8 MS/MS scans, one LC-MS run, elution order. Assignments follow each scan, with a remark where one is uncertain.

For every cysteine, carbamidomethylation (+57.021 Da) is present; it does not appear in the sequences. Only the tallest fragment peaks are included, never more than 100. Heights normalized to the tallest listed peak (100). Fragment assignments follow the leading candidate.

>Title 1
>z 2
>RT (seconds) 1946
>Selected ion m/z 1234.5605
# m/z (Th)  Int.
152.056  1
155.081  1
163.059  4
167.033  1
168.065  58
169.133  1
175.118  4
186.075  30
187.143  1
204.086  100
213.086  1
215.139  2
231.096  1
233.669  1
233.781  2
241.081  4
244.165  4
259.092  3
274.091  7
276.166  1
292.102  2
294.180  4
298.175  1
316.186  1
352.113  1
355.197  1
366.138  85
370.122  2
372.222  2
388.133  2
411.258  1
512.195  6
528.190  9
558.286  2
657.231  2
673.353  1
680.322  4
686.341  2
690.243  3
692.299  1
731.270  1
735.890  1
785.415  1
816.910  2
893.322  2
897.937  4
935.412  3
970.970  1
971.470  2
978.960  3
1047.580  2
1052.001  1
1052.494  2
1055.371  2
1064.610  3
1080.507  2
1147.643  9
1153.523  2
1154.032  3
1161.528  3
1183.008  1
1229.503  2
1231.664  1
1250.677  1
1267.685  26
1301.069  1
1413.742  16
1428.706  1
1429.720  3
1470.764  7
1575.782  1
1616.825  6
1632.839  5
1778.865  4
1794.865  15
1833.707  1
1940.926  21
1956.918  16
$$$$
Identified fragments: 204.086 [HexNAc]; 366.138 [HexHexNAc]; 168.065 [HexNAc-2H2O]; 186.075 [HexNAc-H2O]; 1267.685 [Y1+]; 1413.742 [Y1+Fuc+]; 1956.918 [Y5+]; 1794.865 [Y4+]; 528.190 [Hex2HexNAc]; 1470.764 [Y2+]; 512.195 [HexHexNAcFuc]; 1616.825 [Y2+Fuc+]; 1632.839 [Y3+]; 897.937 [Y4++]; 175.118 [y1+]; 978.960 [Y5++]; 1064.610 [Y0+]; 816.910 [Y3++]; 215.139 [b2+]; 316.186 [b3+]; 187.143 [a2+]; 411.258 [b4-H2O+]; 276.166 [y2+]; 673.353 [b6-NH3+]; 298.175 [b3-H2O+]; 735.890 [Y2++]
Peptide candidates:
1. TLTLFNVTR plus an N-glycan near 1404 Da; its composition is open (confidence 90%)
Measured neutral mass: 2467.106 Da

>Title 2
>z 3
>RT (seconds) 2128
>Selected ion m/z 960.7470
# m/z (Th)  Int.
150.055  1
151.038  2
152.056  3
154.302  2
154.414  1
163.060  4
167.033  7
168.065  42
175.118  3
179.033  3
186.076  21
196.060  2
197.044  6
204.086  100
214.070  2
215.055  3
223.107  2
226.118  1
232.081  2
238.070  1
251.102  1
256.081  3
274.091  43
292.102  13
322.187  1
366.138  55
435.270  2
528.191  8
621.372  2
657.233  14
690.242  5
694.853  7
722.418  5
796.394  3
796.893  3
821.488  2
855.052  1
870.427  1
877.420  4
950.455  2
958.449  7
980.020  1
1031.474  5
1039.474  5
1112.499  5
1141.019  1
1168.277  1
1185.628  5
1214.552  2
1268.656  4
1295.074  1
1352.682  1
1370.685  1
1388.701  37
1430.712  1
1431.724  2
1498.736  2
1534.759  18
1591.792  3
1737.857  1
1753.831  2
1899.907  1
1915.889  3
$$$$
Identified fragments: 204.086 [HexNAc]; 366.138 [HexHexNAc]; 274.091 [NeuAc-H2O]; 168.065 [HexNAc-2H2O]; 1388.701 [Y1+]; 186.076 [HexNAc-H2O]; 1534.759 [Y1+Fuc+]; 657.233 [HexHexNAcNeuAc]; 292.102 [NeuAc]; 528.191 [Hex2HexNAc]; 694.853 [Y1++]; 958.449 [Y4++]; 1185.628 [Y0+]; 1039.474 [Y5++]; 722.418 [y6+]; 877.420 [Y3++]; 1915.889 [Y4+]; 796.893 [Y2++ isotope]; 1591.792 [Y2+]; 796.394 [Y2++]; 175.118 [y1+]; 621.372 [y5+]; 435.270 [y3+]; 1753.831 [Y3+]; 223.107 [a2+]; 821.488 [y7+]; 1737.857 [Y2+Fuc+]; 322.187 [y2+]; 251.102 [b2+]
Peptide candidates:
1. SYN(HexNAc3Hex4Fuc1NeuAc1)VTSVLFR (confidence 90%)
PTMs: an N-glycan of composition HexNAc3Hex4Fuc1NeuAc1 on N3
Elemental formula: C119H190N18O63
Bond coverage: 7 of 9
Measured neutral mass: 2879.219 Da

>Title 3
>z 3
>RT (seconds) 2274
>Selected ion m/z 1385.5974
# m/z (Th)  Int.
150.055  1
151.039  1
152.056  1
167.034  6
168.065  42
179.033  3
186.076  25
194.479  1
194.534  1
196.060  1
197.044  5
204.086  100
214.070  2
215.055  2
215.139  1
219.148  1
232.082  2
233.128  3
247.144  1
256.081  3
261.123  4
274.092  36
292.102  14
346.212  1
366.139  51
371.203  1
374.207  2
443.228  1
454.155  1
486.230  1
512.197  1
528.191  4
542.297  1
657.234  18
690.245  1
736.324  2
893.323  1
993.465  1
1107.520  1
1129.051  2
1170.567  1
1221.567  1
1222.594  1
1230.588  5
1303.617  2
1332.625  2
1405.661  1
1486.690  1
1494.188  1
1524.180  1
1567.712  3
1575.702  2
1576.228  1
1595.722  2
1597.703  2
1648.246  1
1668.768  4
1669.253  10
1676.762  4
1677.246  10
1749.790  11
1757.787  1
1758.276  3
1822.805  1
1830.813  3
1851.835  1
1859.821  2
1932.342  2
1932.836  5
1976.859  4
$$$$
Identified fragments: 204.086 [HexNAc]; 366.139 [HexHexNAc]; 168.065 [HexNAc-2H2O]; 274.092 [NeuAc-H2O]; 186.076 [HexNAc-H2O]; 657.234 [HexHexNAcNeuAc]; 292.102 [NeuAc]; 1230.588 [Y1++]; 528.191 [Hex2HexNAc]; 261.123 [PY internal]; 233.128 [PY-CO internal]; 1129.051 [Y0++]; 374.207 [PYI internal]; 736.324 [y6+]; 512.197 [HexHexNAcFuc]; 1494.188 [Y4++]; 993.465 [y9+]; 247.144 [b2+]; 371.203 [y3+]; 486.230 [y4+]; 219.148 [a2+]
Peptide candidates:
1. VFPYISVMVNN(HexNAc4Hex4Fuc1NeuAc1)GSLSYDHSK (confidence 90%)
PTMs: an N-glycan of composition HexNAc4Hex4Fuc1NeuAc1 on N11
Elemental formula: C175H272N30O83S
Bond coverage: 5 of 19
Measured neutral mass: 4153.770 Da

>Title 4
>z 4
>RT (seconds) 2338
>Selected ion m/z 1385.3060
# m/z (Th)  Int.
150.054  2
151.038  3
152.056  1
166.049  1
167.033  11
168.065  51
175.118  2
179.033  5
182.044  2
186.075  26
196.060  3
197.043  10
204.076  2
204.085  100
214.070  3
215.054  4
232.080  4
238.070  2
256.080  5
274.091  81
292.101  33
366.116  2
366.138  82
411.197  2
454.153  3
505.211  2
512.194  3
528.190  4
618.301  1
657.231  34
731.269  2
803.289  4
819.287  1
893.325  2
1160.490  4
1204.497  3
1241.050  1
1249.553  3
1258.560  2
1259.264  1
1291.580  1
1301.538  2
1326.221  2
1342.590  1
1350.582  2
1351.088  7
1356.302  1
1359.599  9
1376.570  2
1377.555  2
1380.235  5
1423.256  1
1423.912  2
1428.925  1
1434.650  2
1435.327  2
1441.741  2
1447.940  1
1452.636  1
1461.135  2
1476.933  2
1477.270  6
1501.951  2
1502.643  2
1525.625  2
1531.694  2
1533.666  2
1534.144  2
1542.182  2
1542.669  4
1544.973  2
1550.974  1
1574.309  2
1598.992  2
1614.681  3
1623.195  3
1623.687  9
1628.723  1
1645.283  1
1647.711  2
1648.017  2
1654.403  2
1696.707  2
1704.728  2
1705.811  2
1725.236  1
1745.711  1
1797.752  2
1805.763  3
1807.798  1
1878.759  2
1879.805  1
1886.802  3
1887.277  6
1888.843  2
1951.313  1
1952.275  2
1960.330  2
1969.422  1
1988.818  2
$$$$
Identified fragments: none
Peptide candidates: no peptide assigned
Measured neutral mass: 5537.195 Da

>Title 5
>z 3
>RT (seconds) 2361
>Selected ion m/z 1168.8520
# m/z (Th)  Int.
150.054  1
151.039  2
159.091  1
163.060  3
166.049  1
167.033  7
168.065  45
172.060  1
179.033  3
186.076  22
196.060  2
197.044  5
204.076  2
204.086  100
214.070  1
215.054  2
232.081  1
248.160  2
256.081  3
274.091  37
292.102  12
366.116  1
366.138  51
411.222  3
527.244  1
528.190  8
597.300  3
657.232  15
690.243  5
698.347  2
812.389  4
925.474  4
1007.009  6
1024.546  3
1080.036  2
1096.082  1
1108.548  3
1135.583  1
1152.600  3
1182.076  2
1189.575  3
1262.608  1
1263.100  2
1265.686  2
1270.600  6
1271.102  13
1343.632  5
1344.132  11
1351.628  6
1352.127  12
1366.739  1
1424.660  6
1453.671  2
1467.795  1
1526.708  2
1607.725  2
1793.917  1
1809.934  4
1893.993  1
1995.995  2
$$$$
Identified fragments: 204.086 [HexNAc]; 366.138 [HexHexNAc]; 168.065 [HexNAc-2H2O]; 274.091 [NeuAc-H2O]; 186.076 [HexNAc-H2O]; 657.232 [HexHexNAcNeuAc]; 1271.102 [Y4++ isotope]; 292.102 [NeuAc]; 1352.127 [Y5++ isotope]; 528.190 [Hex2HexNAc]; 1007.009 [Y1++]; 1270.600 [Y4++]; 1351.628 [Y5++]; 812.389 [y6+]; 925.474 [y7+]; 1809.934 [Y0+]; 1189.575 [Y3++]; 411.222 [y3+]; 1152.600 [y9+]; 1108.548 [Y2++]; 597.300 [y4+]; 1024.546 [y8+]; 698.347 [y5+]; 248.160 [y2+]; 1080.036 [Y1+Fuc++]; 1265.686 [y10+]; 159.091 [immonium W]; 1366.739 [y11+]; 527.244 [b5-H2O+]; 1135.583 [y9-NH3+]
Peptide candidates:
1. LN(HexNAc3Hex4Fuc1NeuAc1)DTTLQVLNTWYTK (confidence 90%)
PTMs: an N-glycan of composition HexNAc3Hex4Fuc1NeuAc1 on N2
Elemental formula: C147H234N24O73
Bond coverage: 10 of 14
Measured neutral mass: 3503.534 Da

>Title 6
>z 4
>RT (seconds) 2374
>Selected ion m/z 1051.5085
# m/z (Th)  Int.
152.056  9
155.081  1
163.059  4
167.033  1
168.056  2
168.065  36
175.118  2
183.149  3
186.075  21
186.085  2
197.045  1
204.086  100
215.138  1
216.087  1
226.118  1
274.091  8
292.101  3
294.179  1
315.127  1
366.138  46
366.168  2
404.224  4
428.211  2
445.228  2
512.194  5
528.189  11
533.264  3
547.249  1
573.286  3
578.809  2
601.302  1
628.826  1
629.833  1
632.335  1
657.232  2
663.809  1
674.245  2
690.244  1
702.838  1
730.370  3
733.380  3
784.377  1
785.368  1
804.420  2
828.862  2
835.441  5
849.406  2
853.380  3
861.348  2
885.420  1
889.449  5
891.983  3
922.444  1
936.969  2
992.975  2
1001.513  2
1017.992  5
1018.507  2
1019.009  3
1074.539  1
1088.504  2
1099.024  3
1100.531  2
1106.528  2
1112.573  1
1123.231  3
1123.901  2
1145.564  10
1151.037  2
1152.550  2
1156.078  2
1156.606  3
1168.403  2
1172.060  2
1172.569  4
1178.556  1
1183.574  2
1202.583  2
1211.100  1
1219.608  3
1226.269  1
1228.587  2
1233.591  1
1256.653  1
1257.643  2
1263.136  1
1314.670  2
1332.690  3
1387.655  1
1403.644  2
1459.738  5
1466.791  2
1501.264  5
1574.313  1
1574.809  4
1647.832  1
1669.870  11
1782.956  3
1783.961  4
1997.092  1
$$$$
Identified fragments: 204.086 [HexNAc]; 366.138 [HexHexNAc]; 168.065 [HexNAc-2H2O]; 186.075 [HexNAc-H2O]; 528.189 [Hex2HexNAc]; 512.194 [HexHexNAcFuc]; 1501.264 [Y2++]; 1574.809 [Y2+Fuc++ isotope]; 404.224 [y4+]; 533.264 [y5+]; 733.380 [y7+]; 428.211 [b4+]; 1466.791 [y14+]; 804.420 [y8+]; 175.118 [y1+]; 186.085 [AN internal]; 784.377 [b8-H2O+]; 785.368 [b8-NH3+]; 632.335 [y6+]; 215.138 [LT internal]; 1256.653 [y12+]; 1112.573 [b11-NH3+]; 1574.313 [Y2+Fuc++]; 315.127 [b3+]; 628.826 [y12++]; 885.420 [b9-H2O+]
Peptide candidates:
1. EANLTSSVTILPLPLQNATVEAGTR carrying about 1607 Da of N-glycan of unsettled composition, taking the precursor as the M+1 isotope peak (confidence 90%)
Measured neutral mass: 4202.005 Da

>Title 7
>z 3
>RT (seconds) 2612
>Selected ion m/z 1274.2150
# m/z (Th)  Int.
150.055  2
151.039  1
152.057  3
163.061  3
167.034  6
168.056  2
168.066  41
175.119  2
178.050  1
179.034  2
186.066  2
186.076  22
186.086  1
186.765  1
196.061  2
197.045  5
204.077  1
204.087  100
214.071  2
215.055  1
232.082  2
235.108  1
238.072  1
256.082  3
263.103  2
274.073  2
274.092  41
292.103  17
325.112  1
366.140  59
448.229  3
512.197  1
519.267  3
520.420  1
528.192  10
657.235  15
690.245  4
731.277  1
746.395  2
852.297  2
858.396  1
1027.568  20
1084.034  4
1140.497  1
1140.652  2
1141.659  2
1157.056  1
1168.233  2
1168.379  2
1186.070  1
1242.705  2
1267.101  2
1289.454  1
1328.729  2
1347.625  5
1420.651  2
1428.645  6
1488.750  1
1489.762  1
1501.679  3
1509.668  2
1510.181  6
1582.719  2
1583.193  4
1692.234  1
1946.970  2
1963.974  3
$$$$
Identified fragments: 204.087 [HexNAc]; 366.140 [HexHexNAc]; 168.066 [HexNAc-2H2O]; 274.092 [NeuAc-H2O]; 186.076 [HexNAc-H2O]; 1027.568 [y9+]; 292.103 [NeuAc]; 657.235 [HexHexNAcNeuAc]; 528.192 [Hex2HexNAc]; 1428.645 [Y5++]; 1347.625 [Y4++]; 1084.034 [Y1++]; 1963.974 [Y0+]; 448.229 [y3+]; 519.267 [y4+]; 1141.659 [y10+ isotope]; 746.395 [y6+]; 175.119 [y1+]; 1140.652 [y10+]; 1328.729 [y12+]; 263.103 [b2+]; 1489.762 [y13+ isotope]; 235.108 [a2+]; 1157.056 [Y1+Fuc++]; 1488.750 [y13+]; 512.197 [HexHexNAcFuc]
Peptide candidates:
1. DFVN(HexNAc3Hex5Fuc1NeuAc1)CSTLPALNLASWR (confidence 90%)
PTMs: an N-glycan of composition HexNAc3Hex5Fuc1NeuAc1 on N4
Elemental formula: C158H250N28O78S
Bond coverage: 9 of 16
Measured neutral mass: 3819.623 Da

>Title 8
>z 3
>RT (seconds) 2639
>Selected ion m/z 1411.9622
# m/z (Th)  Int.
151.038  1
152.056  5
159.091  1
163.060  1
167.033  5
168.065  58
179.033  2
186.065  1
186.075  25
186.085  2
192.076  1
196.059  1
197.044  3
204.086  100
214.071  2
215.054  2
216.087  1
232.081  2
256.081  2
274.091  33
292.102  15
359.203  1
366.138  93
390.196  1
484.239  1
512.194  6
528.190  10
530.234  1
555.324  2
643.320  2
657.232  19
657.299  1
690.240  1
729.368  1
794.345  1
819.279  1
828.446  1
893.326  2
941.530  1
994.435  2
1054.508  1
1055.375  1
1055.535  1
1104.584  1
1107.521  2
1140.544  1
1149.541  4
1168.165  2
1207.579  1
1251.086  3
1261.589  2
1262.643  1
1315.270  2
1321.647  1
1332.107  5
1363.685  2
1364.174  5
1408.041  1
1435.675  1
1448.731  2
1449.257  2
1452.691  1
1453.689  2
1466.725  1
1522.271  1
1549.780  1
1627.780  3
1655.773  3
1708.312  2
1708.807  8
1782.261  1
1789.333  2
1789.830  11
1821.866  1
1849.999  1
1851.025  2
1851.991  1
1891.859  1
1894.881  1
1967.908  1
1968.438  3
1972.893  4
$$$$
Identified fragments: 204.086 [HexNAc]; 366.138 [HexHexNAc]; 168.065 [HexNAc-2H2O]; 274.091 [NeuAc-H2O]; 186.075 [HexNAc-H2O]; 657.232 [HexHexNAcNeuAc]; 292.102 [NeuAc]; 528.190 [Hex2HexNAc]; 1363.685 [Y1++]; 1708.312 [Y5++]; 994.435 [y9+]; 1107.521 [y10+]; 794.345 [y7+]; 1321.647 [y12+]; 390.196 [y3+]
Peptide candidates:
1. ADDKFVNVTIVTILAETTSDNEK plus an N-glycan near 1711 Da; its composition is open (confidence 90%)
Measured neutral mass: 4232.865 Da

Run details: Protein digestion was performed with trypsin. Fragmentation: HCD.